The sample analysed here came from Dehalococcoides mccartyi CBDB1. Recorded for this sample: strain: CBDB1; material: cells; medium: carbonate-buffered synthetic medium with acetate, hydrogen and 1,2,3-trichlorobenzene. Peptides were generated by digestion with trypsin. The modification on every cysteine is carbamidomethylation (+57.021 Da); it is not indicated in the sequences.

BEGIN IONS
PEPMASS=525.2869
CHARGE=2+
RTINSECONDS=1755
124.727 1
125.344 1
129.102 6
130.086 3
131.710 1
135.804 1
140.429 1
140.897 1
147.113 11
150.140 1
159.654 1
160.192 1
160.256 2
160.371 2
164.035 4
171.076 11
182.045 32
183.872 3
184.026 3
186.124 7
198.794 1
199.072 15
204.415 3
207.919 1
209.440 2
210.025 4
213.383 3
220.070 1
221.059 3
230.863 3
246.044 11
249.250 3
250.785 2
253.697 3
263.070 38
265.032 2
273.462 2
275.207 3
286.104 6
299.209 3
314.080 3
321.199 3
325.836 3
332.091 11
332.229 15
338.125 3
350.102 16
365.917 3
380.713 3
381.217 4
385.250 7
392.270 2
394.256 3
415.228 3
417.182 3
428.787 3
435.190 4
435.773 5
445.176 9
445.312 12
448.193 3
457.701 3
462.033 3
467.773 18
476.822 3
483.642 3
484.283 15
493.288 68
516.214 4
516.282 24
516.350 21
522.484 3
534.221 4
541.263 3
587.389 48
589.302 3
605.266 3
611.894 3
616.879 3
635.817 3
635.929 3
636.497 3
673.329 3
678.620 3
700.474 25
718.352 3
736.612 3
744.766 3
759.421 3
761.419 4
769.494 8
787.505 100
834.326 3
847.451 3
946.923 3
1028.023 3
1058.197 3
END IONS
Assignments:
129.102	y1-H2O
130.086	y1-NH3
147.113	y1
186.124	GK internal
199.072	b2-CH4SO
263.070	b2
275.207	y2
286.104	b3-CH4SO
299.209	LGK internal
332.091	b3-H2O
332.229	y3
350.102	b3
385.250	y8-H2O++
394.256	y8++
435.773	y9-CH4SO++
445.176	b4-H2O
445.312	y4
467.773	y9++
493.288	p-CH4SO++
516.214	b5-H2O
516.282	p-H2O++
516.350	y5
534.221	b5
541.263	b6-CH4SO
587.389	y6
605.266	b6
700.474	y7
718.352	b7
769.494	y8-H2O
787.505	y8
Assignment: DM[Oxidation]SLAALGKK [0.99]
Modified residues: oxidation on M2; Elemental formula: C44H80N12O15S; Intensity explained: 68%; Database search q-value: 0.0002; Order taken from the database: none